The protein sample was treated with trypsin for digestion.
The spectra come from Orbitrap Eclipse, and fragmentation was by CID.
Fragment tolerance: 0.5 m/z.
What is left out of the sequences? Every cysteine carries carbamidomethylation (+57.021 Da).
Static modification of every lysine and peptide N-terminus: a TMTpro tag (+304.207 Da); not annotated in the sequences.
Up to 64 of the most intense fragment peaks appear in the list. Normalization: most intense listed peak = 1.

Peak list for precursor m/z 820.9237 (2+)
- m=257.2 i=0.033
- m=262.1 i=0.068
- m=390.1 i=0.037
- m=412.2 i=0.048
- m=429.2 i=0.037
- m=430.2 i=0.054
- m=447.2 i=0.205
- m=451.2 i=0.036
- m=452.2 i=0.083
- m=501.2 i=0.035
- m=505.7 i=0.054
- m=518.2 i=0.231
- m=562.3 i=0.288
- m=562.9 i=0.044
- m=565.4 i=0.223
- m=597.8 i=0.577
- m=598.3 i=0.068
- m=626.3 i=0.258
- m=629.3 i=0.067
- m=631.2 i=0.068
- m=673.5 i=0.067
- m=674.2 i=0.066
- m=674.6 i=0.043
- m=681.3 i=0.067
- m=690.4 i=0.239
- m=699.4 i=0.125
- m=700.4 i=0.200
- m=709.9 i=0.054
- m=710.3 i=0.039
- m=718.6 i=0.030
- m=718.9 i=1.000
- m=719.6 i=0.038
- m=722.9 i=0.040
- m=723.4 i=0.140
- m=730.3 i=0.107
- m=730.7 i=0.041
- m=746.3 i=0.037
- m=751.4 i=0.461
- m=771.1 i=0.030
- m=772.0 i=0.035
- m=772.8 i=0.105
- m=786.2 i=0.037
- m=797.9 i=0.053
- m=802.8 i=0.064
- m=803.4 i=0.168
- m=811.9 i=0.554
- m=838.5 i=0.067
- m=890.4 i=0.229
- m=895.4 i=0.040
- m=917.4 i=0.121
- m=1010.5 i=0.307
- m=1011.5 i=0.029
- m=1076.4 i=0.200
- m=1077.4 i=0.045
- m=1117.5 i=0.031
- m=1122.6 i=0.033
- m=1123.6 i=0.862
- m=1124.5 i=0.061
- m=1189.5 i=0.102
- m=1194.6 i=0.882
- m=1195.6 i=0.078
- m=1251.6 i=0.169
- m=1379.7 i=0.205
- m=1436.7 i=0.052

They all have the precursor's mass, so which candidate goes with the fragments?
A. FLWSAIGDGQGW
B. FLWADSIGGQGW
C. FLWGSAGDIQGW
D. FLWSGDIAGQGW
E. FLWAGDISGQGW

D, that is, FLWSGDIAGQGW.

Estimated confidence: 99%
Peak assignments: 262.1 y2+ | 390.1 y3+ | 429.2 y4-H2O+ | 430.2 y4-NH3+ | 447.2 y4+ | 452.2 b1+ | 501.2 y5-NH3+ | 518.2 y5+ | 565.4 b2+ | 631.2 y6+ | 723.4 a3+ | 746.3 y7+ | 751.4 b3+ | 803.4 y8+ | 811.9 parent-H2O++ | 838.5 b4+ | 890.4 y9+ | 895.4 b5+ | 1010.5 b6+ | 1011.5 b6+ 13C | 1076.4 y10+ | 1077.4 y10+ 13C | 1123.6 b7+ | 1124.5 b7+ 13C | 1189.5 y11+ | 1194.6 b8+ | 1195.6 b8+ 13C | 1251.6 b9+ | 1379.7 b10+ | 1436.7 b11+